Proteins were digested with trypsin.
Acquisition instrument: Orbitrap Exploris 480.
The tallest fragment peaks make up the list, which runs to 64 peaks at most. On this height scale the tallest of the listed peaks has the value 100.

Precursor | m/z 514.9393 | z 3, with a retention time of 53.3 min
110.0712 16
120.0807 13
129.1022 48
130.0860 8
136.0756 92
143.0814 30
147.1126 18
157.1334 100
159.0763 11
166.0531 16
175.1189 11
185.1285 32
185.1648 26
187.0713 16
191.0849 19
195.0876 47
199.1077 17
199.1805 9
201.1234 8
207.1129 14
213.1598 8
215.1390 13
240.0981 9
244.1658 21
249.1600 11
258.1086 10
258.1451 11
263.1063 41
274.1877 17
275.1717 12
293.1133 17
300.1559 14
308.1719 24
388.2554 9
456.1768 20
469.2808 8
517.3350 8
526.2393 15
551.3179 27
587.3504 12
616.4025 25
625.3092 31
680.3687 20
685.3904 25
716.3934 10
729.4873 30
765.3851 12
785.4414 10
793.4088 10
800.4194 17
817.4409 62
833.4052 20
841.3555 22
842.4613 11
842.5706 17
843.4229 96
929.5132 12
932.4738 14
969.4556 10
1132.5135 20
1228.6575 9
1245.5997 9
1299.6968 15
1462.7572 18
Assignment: IAIIYKN[+0.9840]DDVYSK, 85%
Error: -1.1 ppm
Share of listed intensity explained: 27%
Measured neutral mass: 1541.796 Da
Order taken from the database: I1-A2, N7-V10, Y11-S12
Interpreted peaks:
110.0712 16 unassigned
120.0807 13 unassigned
129.1022 48 y1-H2O
130.0860 8 y1-NH3
136.0756 92 imm Y
143.0814 30 unassigned
147.1126 18 y1
157.1334 100 a2
159.0763 11 unassigned
166.0531 16 unassigned
175.1189 11 unassigned
185.1285 32 b2
185.1648 26 unassigned
187.0713 16 unassigned
191.0849 19 unassigned
195.0876 47 unassigned
199.1077 17 y3²⁺
199.1805 9 unassigned
201.1234 8 unassigned
207.1129 14 unassigned
213.1598 8 unassigned
215.1390 13 unassigned
240.0981 9 unassigned
244.1658 21 unassigned
249.1600 11 unassigned
258.1086 10 unassigned
258.1451 11 unassigned
263.1063 41 unassigned
274.1877 17 unassigned
275.1717 12 unassigned
293.1133 17 unassigned
300.1559 14 unassigned
308.1719 24 unassigned
388.2554 9 unassigned
456.1768 20 unassigned
469.2808 8 unassigned
517.3350 8 unassigned
526.2393 15 unassigned
551.3179 27 unassigned
587.3504 12 unassigned
616.4025 25 unassigned
625.3092 31 unassigned
680.3687 20 unassigned
685.3904 25 unassigned
716.3934 10 unassigned
729.4873 30 unassigned
765.3851 12 unassigned
785.4414 10 unassigned
793.4088 10 unassigned
800.4194 17 unassigned
817.4409 62 unassigned
833.4052 20 unassigned
841.3555 22 y7
842.4613 11 unassigned
842.5706 17 unassigned
843.4229 96 unassigned
929.5132 12 unassigned
932.4738 14 unassigned
969.4556 10 y8
1132.5135 20 y9
1228.6575 9 unassigned
1245.5997 9 y10
1299.6968 15 unassigned
1462.7572 18 unassigned